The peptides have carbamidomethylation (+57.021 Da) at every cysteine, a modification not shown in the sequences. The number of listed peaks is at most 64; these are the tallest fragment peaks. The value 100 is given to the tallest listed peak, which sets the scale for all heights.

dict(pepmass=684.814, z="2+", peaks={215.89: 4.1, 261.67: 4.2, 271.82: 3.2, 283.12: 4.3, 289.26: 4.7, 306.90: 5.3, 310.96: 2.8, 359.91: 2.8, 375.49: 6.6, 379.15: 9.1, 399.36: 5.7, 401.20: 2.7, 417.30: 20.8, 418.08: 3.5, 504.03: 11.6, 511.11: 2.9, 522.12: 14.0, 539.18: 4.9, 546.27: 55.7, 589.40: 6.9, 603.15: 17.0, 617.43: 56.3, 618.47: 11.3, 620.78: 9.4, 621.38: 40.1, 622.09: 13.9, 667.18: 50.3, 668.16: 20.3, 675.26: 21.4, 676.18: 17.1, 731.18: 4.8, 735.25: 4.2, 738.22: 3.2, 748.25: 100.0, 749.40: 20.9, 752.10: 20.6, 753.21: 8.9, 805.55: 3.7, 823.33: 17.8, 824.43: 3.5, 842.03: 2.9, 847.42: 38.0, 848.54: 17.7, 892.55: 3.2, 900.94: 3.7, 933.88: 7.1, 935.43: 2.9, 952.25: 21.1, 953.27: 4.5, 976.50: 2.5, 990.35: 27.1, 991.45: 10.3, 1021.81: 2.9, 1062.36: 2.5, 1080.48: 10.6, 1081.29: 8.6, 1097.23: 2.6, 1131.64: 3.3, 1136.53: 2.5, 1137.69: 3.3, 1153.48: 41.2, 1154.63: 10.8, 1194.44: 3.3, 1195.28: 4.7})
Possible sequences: {"EQYEAMAEKNR": "very high"}
Formula: C56H89N17O21S
Bonds covered: 7 of 10
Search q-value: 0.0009
From protein: Keratin, type I cytoskeletal 15 (KRT15, P19012)
Location: 280-290
Residues the ladder does not order: Q2-A5
Labelled peaks: y6 at 748.25, y5 at 617.43, y4 at 546.27, b5 at 621.38, b8 at 952.25, y6 13C at 749.40, y3 at 417.30, b6 at 752.10, b7 at 823.33, b5-H2O at 603.15, a4 at 522.12, y5 13C at 618.47, b9 at 1080.48, y10 2+ at 620.78, b6 13C at 753.21, b9 13C at 1081.29, y3-H2O at 399.36, y2 at 289.26, b8 13C at 953.27, b6-NH3 at 735.25, b7 13C at 824.43, b10 at 1194.44, b8-NH3 at 935.43, b9-H2O at 1062.36

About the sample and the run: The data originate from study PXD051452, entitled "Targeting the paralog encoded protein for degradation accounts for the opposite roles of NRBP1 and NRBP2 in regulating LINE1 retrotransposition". The sample was taken from Homo sapiens. The sample: strain: MCF-7; material: cells; extract: immunoprecipitate, in-gel trypsin digest. Proteins were subjected to digestion with trypsin. Fragment masses are of low resolution, good to about 0.5 m/z.